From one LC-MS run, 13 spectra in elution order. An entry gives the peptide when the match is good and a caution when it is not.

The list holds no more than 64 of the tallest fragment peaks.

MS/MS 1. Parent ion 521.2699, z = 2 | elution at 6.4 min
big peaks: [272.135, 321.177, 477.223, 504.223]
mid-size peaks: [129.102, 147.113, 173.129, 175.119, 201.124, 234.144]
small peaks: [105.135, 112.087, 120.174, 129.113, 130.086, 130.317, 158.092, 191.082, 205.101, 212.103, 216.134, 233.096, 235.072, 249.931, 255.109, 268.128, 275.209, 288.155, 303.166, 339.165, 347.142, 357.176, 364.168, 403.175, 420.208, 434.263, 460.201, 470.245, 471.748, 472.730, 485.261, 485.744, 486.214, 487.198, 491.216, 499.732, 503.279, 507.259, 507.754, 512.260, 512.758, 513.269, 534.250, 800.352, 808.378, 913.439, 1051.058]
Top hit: KLEHNEGSK [good, 90%]
Calculated mass: 1040.5251 Da | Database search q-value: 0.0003
Assignments:
- 129.102: y1-H2O
- 130.086: y1-NH3
- 147.113: y1
- 216.134: y2-H2O
- 234.144: y2
- 420.208: y4
- 512.260: prec-H2O^2
- 512.758: prec-NH3^2
- 534.250: y5
- 800.352: y7
- 913.439: y8

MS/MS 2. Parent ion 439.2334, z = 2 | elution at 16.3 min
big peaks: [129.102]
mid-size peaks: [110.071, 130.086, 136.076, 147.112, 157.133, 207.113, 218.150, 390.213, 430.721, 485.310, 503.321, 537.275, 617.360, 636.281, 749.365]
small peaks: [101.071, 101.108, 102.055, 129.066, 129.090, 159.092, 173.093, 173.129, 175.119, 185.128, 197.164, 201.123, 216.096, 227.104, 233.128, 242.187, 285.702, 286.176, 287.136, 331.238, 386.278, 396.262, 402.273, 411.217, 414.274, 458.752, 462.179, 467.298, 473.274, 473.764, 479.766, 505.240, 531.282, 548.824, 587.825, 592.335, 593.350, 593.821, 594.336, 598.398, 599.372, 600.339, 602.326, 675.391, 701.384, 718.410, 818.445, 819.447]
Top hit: KIMDGWK [firm, 99%]
Calculated mass: 876.4528 Da | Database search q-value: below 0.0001
Assignments:
- 101.108: a1
- 129.102: y1-H2O
- 130.086: y1-NH3
- 147.112: y1
- 159.092: Imm-W
- 242.187: b2
- 390.213: y3
- 430.721: prec-NH3^2
- 505.240: y4
- 636.281: y5
- 749.365: y6
Apparently also in the isolation window: ALKTALTNTAIAK/3 at m/z 439.27, with b2 185.128, y2 218.150, y4 402.273, b4 414.274, b5 485.310, y5 503.321, y6 617.360, y7 718.410

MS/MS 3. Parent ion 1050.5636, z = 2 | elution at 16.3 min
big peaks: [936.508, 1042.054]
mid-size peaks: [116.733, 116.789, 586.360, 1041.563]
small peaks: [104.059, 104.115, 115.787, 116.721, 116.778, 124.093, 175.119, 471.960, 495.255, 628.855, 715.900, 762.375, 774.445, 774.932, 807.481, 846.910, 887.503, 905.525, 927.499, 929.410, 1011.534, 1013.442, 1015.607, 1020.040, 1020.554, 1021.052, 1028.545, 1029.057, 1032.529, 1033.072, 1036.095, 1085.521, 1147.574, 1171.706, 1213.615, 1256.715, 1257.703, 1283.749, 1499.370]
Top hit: IDAQLESGDRKPIKTWSR [good, 90%]
Calculated mass: 2099.1124 Da | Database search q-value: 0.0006
Assignments:
- 175.119: y1
- 586.360: y9^2
- 715.900: y12^2
- 887.503: y7
- 927.499: y16-H2O^2
- 929.410: b9
- 936.508: y16^2
- 1015.607: y8
- 1041.563: prec-H2O^2
- 1042.054: prec-NH3^2
- 1085.521: b10
- 1171.706: y9
- 1213.615: b11

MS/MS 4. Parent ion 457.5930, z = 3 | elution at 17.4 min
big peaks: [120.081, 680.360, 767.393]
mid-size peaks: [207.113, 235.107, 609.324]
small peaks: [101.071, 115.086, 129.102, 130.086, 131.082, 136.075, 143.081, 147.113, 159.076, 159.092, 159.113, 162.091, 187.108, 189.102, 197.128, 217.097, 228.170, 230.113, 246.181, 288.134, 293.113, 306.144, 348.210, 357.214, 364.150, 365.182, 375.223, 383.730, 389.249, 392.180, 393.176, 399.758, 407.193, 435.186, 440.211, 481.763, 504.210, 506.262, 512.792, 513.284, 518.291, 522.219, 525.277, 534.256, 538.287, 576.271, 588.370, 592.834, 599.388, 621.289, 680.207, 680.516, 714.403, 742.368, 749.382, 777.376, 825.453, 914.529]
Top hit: SVAAQSIDPLGGKK [good, 90%]
Calculated mass: 1369.7565 Da | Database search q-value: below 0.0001
Assignments:
- 101.071: Imm-Q
- 129.102: y1-H2O
- 130.086: y1-NH3
- 147.113: y1
- 159.113: a2
- 187.108: b2
- 389.249: y4
- 440.211: b5-NH3
- 512.792: y10-H2O^2
- 513.284: y10-NH3^2
- 592.834: y12^2
- 599.388: y6
- 914.529: y9
Apparently also in the isolation window: FSAAYEVK/2 at m/z 457.73, with b2 235.107, y2 246.181, b3 306.144, y3 375.223, y4 538.287, y5 609.324, y6 680.360, y7 767.393

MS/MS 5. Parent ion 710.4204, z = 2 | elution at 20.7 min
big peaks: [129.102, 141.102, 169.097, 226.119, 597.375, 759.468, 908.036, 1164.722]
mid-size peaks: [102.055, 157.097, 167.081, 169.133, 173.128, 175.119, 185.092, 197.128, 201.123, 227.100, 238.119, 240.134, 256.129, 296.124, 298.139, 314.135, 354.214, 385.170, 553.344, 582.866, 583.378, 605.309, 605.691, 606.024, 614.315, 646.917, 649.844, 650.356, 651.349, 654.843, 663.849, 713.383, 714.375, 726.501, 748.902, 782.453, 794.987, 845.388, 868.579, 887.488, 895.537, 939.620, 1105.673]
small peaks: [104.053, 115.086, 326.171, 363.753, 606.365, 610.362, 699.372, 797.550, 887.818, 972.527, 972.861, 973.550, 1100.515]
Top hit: SLNPLLANPPKGAK [good, 90%]
Calculated mass: 1418.8245 Da | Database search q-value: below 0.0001
Assignments:
- 129.102: y1-H2O
- 173.128: a2
- 201.123: b2
- 298.139: b3-NH3
- 553.344: y11^2
- 597.375: y6
- 610.362: y12^2
- 782.453: y8
- 895.537: y9
- 1105.673: y11

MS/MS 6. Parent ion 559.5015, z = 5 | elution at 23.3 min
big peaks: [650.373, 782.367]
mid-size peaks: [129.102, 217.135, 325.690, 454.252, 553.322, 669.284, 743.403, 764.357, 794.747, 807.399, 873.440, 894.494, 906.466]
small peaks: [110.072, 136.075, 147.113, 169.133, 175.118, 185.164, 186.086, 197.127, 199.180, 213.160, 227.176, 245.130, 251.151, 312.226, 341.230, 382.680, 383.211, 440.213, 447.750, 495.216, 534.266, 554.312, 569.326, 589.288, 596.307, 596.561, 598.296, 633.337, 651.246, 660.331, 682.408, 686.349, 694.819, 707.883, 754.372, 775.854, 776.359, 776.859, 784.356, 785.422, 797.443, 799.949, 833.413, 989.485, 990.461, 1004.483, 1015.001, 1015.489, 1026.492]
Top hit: ILANPQKDEADIAQQRENIEELKK [good, 90%]
Calculated mass: 2792.4668 Da | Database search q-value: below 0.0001
Assignments:
- 129.102: y1-H2O
- 147.113: y1
- 199.180: a2
- 227.176: b2
- 589.288: b11-H2O^2
- 598.296: b11^2
- 707.883: y11^2
- 743.403: y12^2
- 794.747: y20^3
- 799.949: y13^2
- 1015.001: y17^2
Apparently also in the isolation window: LHDESSLPFPVAAHR/3 at m/z 559.29, with y1 175.118, b2 251.151, y4 454.252, b4 495.216, y5 553.322, y6 650.373, b6 669.284, b7 782.367, y7 797.443, y8 894.494, b9 1026.492

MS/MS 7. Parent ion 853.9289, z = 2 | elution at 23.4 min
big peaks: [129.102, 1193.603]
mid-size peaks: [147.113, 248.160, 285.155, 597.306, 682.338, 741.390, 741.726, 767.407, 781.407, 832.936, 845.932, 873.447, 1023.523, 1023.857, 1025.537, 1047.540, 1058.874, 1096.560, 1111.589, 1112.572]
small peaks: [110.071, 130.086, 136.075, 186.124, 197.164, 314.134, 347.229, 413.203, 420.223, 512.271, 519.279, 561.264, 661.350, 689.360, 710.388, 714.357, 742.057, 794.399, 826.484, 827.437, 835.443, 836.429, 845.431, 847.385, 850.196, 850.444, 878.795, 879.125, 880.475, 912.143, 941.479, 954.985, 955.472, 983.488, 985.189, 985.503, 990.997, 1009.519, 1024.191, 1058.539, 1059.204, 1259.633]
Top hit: LGNYFSPTGATLSNHK [good, 90%]
Calculated mass: 1705.8424 Da | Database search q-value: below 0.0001
Assignments:
- 110.071: Imm-H
- 129.102: y1-H2O
- 130.086: y1-NH3
- 136.075: Imm-Y
- 147.113: y1
- 285.155: b3
- 827.437: y8
- 1025.537: y10
- 1112.572: y11
- 1259.633: y12
Apparently also in the isolation window: KIGYHDWIRLHNPDYGKKPSEVVYGDVTK/4 at m/z 854.44, with y2 248.160, y3 347.229, y5 519.279, y6 682.338, b6 714.357, y7 781.407, y8 880.475, y9 1009.519, y11 1193.603

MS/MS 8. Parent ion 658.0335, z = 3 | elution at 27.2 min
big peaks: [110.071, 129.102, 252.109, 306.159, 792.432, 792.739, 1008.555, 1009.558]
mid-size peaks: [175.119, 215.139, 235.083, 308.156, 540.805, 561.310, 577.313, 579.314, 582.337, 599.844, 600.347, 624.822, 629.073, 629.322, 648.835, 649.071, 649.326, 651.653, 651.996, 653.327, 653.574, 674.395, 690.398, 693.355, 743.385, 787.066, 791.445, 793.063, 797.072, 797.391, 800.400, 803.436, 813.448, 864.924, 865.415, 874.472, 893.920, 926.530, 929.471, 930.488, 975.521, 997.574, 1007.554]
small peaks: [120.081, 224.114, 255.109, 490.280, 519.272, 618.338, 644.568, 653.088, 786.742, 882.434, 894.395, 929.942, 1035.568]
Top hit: KGTQAVLDLATAEIGNSRK [good, 90%]
Calculated mass: 1971.0749 Da | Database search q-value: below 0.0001
Assignments:
- 129.102: y1-H2O
- 490.280: b10-H2O^2
- 540.805: b11-H2O^2
- 561.310: y5
- 629.322: y12-NH3^2
- 674.395: y6
- 803.436: y7
- 813.448: b8
- 874.472: y8
- 926.530: b9
- 975.521: y9
- 997.574: b10
Apparently also in the isolation window: NHFYRFPGVDNDKDKTLSAMLR/4 at m/z 656.83, with y1 175.119, b2 252.109, y5 577.313, y6 690.398, y7 791.445, b6 865.415

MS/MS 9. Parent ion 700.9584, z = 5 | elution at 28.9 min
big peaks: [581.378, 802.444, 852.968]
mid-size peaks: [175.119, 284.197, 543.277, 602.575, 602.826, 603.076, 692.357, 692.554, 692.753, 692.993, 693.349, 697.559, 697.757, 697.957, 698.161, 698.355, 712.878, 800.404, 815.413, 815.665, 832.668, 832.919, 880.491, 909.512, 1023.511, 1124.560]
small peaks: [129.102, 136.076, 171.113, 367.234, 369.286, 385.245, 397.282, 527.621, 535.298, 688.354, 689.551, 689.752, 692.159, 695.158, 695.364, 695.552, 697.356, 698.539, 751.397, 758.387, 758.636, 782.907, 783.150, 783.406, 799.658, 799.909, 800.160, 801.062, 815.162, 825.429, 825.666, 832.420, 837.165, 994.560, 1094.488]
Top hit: SREVGTWYDRIQSVNERPPQPPRGELFMR [tentative, 60%]
Assignments:
- 136.076: Imm-Y
- 175.119: y1
- 527.621: y13^3
- 543.277: y9-NH3^2
- 695.364: y5
- 697.356: prec-H2O^5
- 697.559: prec-NH3^5
- 697.757: prec-NH3^5 iso1
- 697.957: prec-NH3^5 iso2
- 698.161: prec-NH3^5 iso3
- 712.878: y12^2
- 800.404: b20^3
- 1094.488: b9
Apparently also in the isolation window: LGLITPAQVAEKPSDPPIVR/3 at m/z 701.07, with b2 171.113, b3 284.197, b4 397.282, y5 581.378, y8 880.491

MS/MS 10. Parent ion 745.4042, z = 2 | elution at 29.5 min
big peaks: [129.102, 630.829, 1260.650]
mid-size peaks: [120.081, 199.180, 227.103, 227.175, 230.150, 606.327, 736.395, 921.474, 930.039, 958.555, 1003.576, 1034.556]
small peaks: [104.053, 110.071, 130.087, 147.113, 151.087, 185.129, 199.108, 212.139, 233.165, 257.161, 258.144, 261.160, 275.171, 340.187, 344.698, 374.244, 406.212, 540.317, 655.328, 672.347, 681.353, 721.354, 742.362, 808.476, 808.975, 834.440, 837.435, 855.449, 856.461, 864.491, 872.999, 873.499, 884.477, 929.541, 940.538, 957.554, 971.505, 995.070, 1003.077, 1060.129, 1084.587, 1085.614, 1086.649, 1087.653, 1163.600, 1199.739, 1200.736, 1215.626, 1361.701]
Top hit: KTPELSLDSIMQK [firm, 99%]
Calculated mass: 1488.7858 Da | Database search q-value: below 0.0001
Assignments:
- 104.053: Imm-M
- 129.102: y1-H2O
- 130.087: y1-NH3
- 147.113: y1
- 199.108: internal-TP
- 212.139: b2-H2O
- 227.103: internal-PE
- 230.150: b2
- 257.161: y2-H2O
- 258.144: y2-NH3
- 275.171: y2
- 340.187: internal-PEL
- 406.212: y3
- 606.327: y5
- 630.829: y11^2
- 655.328: internal-PELSLD
- 672.347: b12^2
- 681.353: y12^2
- 721.354: y6
- 736.395: prec-H2O^2
- 834.440: y7
- 884.477: b8
- 921.474: y8
- 971.505: b9
- 1034.556: y9
- 1084.587: b10
- 1163.600: y10
- 1215.626: b11
- 1260.650: y11
- 1361.701: y12

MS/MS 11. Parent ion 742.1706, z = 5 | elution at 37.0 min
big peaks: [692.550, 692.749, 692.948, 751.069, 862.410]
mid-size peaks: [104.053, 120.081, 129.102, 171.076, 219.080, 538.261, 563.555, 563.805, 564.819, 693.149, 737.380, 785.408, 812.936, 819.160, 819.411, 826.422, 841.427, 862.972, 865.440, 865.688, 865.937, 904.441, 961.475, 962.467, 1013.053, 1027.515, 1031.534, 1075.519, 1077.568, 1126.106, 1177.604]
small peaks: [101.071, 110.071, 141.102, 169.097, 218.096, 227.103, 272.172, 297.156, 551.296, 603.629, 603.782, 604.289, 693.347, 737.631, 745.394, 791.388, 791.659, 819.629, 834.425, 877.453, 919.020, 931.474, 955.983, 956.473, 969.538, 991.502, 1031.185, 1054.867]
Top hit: FDDRVTGAVNMFCPESTIVHIDIDASEINKNKK [good, 90%]
Calculated mass: 3705.8131 Da | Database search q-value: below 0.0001
Assignments:
- 104.053: Imm-M
- 110.071: Imm-H
- 120.081: Imm-F
- 129.102: y1-H2O
- 538.261: b10^2
- 603.782: b11^2
- 604.289: b11^2 iso1
- 751.069: y20^3
- 785.408: y21^3
- 812.936: y14^2
- 834.425: y22^3
- 862.410: b8
- 919.020: y16^2
- 961.475: b9
- 969.538: y17^2
- 1013.053: y18^2
- 1075.519: b10
- 1077.568: y19^2
- 1126.106: y20^2
- 1177.604: y21^2

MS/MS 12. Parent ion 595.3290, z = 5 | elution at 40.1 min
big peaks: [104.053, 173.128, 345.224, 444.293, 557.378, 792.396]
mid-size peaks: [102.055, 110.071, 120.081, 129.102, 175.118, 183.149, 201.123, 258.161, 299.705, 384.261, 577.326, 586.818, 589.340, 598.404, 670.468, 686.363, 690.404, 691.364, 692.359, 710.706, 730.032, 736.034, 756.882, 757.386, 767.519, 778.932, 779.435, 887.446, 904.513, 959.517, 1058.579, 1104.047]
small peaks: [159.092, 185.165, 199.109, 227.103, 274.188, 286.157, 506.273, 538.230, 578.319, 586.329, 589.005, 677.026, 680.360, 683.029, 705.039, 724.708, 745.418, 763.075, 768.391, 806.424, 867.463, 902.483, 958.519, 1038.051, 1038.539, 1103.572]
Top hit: EGIAKMEQILGRKFGDTEAMPLLVAVR [good, 90%]
Calculated mass: 2971.5987 Da | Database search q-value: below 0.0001
Assignments:
- 102.055: a1
- 104.053: Imm-M
- 120.081: Imm-F
- 175.118: y1
- 274.188: y2
- 345.224: y3
- 384.261: y7^2
- 444.293: y4
- 557.378: y5
- 670.468: y6
- 686.363: y13^2
- 692.359: b19^3
- 736.034: b20^3
- 767.519: y7
- 768.391: b21^3
- 887.446: b8
- 1038.051: b19^2
- 1103.572: b20^2

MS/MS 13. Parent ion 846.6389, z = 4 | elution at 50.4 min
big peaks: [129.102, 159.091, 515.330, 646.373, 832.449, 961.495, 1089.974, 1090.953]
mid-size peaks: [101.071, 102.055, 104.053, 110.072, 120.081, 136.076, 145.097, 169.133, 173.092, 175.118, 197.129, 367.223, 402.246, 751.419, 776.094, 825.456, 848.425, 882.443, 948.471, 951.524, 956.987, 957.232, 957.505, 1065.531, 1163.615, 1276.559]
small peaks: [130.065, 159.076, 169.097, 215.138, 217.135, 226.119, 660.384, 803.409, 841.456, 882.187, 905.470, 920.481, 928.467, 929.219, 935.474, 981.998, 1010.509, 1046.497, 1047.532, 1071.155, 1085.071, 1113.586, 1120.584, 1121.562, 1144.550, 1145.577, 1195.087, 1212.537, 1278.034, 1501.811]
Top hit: TAMDTMTKDFESMQFRSGNPFEWMLVQR [good, 90%]
Calculated mass: 3382.5243 Da | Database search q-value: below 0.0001
Assignments:
- 101.071: Imm-Q
- 102.055: Imm-E
- 104.053: Imm-M
- 120.081: Imm-F
- 145.097: a2
- 159.091: Imm-W
- 173.092: b2
- 175.118: y1
- 402.246: y3
- 515.330: y4
- 646.373: y5
- 832.449: y6
- 961.495: y7
- 1071.155: y26^3
- 1089.974: b19^2
- 1276.559: b22^2

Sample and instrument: Sampled organism(s): Akkermansia muciniphila ATCC BAA-835. Conditions of this sample: strain: MucT (ATCC BAA-835); material: cells; medium: basal medium; treatment: vehicle control; time: 21 h. Protease: trypsin. The fragmentation method was HCD, and the measurements were made on Orbitrap Exploris 480.